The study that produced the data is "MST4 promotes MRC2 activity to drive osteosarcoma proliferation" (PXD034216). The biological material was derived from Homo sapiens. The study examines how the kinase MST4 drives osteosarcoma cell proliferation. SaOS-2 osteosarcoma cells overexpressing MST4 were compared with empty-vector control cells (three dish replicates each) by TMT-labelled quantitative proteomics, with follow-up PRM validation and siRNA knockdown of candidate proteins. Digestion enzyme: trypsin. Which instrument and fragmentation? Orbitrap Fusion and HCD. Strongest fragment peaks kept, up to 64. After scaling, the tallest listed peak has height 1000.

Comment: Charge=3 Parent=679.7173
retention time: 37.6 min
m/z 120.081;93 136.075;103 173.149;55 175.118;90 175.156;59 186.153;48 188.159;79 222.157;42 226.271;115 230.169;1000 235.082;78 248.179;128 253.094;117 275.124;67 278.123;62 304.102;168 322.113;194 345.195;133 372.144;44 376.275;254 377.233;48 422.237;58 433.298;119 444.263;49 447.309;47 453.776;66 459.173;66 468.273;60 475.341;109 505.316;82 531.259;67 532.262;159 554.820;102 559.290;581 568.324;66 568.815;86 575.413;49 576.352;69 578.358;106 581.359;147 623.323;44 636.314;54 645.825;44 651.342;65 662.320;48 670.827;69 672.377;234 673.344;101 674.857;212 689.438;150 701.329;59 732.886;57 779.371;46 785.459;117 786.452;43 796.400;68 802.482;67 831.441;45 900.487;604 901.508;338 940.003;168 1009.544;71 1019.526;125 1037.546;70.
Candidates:
1. [+229.1629]-FNC[+57.0215]QK[+229.1629]PDIAEK[+229.1629], very high
Modifications: a TMT 6/10/11-plex tag on the N-terminus, carbamidomethylation on C3, a TMT 6/10/11-plex tag on K5 and a TMT 6/10/11-plex tag on K11; Molecular formula: C82[13C]12H152N19[15N]3O25S; Monoisotopic mass: 2036.1333 Da; Precursor mass error: -1.6 ppm; Explained intensity: 32%; Bonds covered: 7 of 10; Protein match: Actin filament-associated protein 1-like 2 (AFAP1L2, Q8N4X5); Position in protein: 290-300; Protein's organism: Homo sapiens; Precursor neutral mass: 2036.130 Da
Fragment ions:
120.081	imm(F)
230.169	whole tag
376.275	y1
377.233	b1
505.316	y2
568.815	b5++
576.352	y3
623.323	a3
674.857	b7++
689.438	y4
779.371	b4
786.452	y5-H2O
831.441	b10++
901.508	y6